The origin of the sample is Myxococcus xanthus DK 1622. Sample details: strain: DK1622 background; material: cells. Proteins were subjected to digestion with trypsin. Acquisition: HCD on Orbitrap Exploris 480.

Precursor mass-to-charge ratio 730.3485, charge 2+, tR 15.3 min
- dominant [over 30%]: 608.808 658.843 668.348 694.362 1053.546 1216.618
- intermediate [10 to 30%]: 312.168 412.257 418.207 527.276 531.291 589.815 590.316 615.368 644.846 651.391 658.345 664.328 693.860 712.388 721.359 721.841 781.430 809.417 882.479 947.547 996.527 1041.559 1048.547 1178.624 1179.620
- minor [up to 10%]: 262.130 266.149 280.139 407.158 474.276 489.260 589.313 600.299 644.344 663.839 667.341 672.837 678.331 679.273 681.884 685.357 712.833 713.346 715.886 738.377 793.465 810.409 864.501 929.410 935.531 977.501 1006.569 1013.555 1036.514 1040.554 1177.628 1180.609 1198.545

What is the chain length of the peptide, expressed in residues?
The peptide has 12 residues.

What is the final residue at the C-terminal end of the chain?
R, that is, arginine.

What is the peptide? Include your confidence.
{"DQYGNTIHLNER": "99%"}

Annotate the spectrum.
407.16  b3
418.21  y3
527.28  y9^2
531.29  y4
600.30  y10-NH3^2
608.81  y10^2
663.84  y11-H2O^2
664.33  y11-NH3^2
668.35  y5
672.84  y11^2
679.27  b6
721.84  p-NH3^2
781.43  y6
882.48  y7
929.41  b8
996.53  y8
1036.51  y9-NH3
1053.55  y9
1216.62  y10

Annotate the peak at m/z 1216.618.
Ion y10 is the peak at m/z 1216.618: the last 10 residues (YGNTIHLNER), charge 1+.

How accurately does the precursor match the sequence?
The error is -1.9 ppm relative to the theoretical m/z of 730.3499.